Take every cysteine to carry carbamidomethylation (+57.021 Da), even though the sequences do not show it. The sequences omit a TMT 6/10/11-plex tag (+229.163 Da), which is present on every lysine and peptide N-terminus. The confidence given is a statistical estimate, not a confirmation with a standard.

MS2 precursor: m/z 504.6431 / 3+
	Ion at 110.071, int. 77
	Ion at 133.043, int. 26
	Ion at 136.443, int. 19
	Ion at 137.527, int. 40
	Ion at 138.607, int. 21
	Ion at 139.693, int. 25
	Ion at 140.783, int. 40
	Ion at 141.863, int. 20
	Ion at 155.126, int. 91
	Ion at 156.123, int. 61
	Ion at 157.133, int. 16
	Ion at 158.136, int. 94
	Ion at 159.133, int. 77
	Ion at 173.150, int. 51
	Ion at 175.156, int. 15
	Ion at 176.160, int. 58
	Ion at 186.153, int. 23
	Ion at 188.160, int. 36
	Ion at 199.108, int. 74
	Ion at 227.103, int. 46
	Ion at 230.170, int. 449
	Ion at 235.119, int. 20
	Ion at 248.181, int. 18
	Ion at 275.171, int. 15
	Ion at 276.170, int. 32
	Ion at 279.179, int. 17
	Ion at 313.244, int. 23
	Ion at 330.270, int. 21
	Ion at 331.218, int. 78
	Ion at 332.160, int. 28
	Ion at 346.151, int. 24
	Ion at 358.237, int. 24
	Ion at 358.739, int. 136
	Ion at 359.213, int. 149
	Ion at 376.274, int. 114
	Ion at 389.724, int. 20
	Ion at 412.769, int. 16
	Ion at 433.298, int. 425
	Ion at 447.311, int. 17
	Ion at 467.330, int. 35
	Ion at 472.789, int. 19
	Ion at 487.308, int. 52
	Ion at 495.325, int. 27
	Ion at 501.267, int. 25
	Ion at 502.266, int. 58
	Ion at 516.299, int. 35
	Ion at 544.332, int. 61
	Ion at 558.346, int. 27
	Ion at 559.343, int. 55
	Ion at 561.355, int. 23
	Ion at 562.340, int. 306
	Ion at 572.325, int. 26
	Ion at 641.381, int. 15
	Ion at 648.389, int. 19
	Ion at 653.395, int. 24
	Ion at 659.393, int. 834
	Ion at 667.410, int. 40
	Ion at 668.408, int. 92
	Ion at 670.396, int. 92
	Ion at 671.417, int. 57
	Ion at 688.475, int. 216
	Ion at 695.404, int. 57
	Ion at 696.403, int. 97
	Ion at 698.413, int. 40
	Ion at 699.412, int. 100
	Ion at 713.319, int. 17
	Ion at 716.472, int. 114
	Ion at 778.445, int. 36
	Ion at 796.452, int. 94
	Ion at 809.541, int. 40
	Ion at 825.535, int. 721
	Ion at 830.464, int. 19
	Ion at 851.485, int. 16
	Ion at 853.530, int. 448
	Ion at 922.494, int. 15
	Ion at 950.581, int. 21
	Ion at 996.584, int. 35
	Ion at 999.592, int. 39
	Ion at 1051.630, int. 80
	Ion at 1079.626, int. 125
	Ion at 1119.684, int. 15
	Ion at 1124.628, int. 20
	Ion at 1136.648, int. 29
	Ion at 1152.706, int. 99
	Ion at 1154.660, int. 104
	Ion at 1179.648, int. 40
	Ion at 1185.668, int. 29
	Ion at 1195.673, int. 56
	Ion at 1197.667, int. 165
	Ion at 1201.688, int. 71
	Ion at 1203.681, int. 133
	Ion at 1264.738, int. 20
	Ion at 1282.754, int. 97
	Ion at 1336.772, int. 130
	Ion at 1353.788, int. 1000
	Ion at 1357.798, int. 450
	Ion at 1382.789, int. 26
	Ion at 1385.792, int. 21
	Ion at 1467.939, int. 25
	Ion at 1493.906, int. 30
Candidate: EKHPEGK
Est. probability: 0.99
Molecular formula: C59[13C]12H117N14[15N]3O18 | Intensity explained: 51% | Cleavages seen: 6 of 6 | Source protein: ATP-citrate synthase (Acly, Q91V92) | Location: 330-336 | Residues the ladder does not order: none
Annotation:
imm. H: 110.071
int(PE-CO): 199.108
int(PE): 227.103
tag ion: 230.170
int(HP): 235.119
a1: 331.218
b2^2+: 358.739
b1: 359.213
y1: 376.274
y5-H2O^2+: 389.724
y2: 433.298
int(KH-CO): 467.330
int(KH): 495.325
y3-H2O: 544.332
y3: 562.340
y4-H2O: 641.381
y4: 659.393
a2: 688.475
b2: 716.472
y5-H2O: 778.445
y5: 796.452
a3: 825.535
b3: 853.530
b4: 950.581
a5: 1051.630
b5: 1079.626
b6: 1136.648

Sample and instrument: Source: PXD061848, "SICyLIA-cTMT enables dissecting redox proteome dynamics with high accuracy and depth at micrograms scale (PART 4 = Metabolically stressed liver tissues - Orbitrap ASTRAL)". Sample from Mus musculus. The sample: material: liver; mixed tmt channels: wild type and ob/ob liver. Protease: trypsin. Tandem mass spectra were obtained on Orbitrap Astral. Fragment peaks have been charge-reduced to 1+ wherever their charge could be determined.